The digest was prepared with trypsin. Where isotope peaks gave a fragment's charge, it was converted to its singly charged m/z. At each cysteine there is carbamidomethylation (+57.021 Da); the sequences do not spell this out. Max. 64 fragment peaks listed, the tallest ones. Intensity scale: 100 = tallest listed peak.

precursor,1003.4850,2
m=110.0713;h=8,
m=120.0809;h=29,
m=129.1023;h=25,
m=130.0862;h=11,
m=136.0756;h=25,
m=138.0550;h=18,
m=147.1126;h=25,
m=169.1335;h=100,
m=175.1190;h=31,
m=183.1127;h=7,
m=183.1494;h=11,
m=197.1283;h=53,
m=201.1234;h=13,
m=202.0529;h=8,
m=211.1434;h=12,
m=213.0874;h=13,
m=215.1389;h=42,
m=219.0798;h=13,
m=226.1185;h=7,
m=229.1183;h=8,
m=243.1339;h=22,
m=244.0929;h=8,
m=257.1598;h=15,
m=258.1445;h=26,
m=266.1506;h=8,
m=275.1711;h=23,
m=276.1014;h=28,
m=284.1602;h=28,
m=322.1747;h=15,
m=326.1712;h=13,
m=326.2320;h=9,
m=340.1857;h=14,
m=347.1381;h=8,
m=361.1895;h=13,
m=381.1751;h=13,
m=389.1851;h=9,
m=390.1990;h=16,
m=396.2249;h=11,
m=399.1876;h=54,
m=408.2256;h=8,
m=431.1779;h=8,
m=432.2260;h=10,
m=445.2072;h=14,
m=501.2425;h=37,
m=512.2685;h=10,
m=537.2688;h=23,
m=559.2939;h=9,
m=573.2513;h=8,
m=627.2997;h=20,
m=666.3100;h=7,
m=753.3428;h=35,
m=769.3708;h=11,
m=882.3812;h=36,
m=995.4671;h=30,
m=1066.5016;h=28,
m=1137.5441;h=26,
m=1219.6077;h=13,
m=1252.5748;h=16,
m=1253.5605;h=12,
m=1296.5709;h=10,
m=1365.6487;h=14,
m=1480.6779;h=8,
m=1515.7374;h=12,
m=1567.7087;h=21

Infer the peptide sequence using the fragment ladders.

Neutral mass 2004.955 Da (precursor m/z 1003.4850, 2+).

The y ladder begins at 19.018 (water plus a proton) and is read from the C-terminus:
y1 147.1126: +128.0948 = K
y2 275.1711: +128.0585 = Q
y3 390.1990: +115.0279 = D
y4 537.2688: +147.0698 = F
y5 666.3100: +129.0412 = E
y6 753.3428: +87.0328 = S
y7 882.3812: +129.0384 = E
y8 995.4671: +113.0859 = L/I
y9 1066.5016: +71.0345 = A
y10 1137.5441: +71.0425 = A
y11 1252.5748: +115.0307 = D
y12 1365.6487: +113.0739 = L/I
y13 1480.6779: +115.0292 = D
y14 1567.7087: +87.0308 = S
Between the last y ion and the whole peptide (MH+): 438.25 = residues not identified by this step

The b series is read from the N-terminus and starts from a proton (1.007):
b2 243.1339: +242.1266 = a gap that fits E + L/I, or K + N (order open)
b3 340.1857: +97.0518 = P

From b 340.1857, y 1567.7087 and the neutral mass: 99.08 = V

Partial sequence: [gap 242.1266]PVSDLDAALESEFDQK. L = Leu or Ile.

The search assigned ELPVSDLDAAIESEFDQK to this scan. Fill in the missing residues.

EL weighs 242.127, for the gap of 242.1266.
Total: 2004.953 Da calculated, 2004.955 Da from the precursor.

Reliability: 0.99
Peak annotations:
120.0809 imm F
129.1023 y1-H2O
130.0862 y1-NH3
147.1126 y1
215.1389 a2
243.1339 b2
257.1598 y2-H2O
258.1445 y2-NH3
266.1506 internal PVS-H2O
275.1711 y2
284.1602 internal PVS
322.1747 b3-H2O
340.1857 b3
390.1990 y3
399.1876 internal PVSD
431.1779 internal SDLD
512.2685 internal PVSDL
537.2688 y4
627.2997 internal PVSDLD
666.3100 y5
753.3428 y6
882.3812 y7
995.4671 y8
1066.5016 y9
1137.5441 y10
1252.5748 y11
1365.6487 y12
1480.6779 y13
1567.7087 y14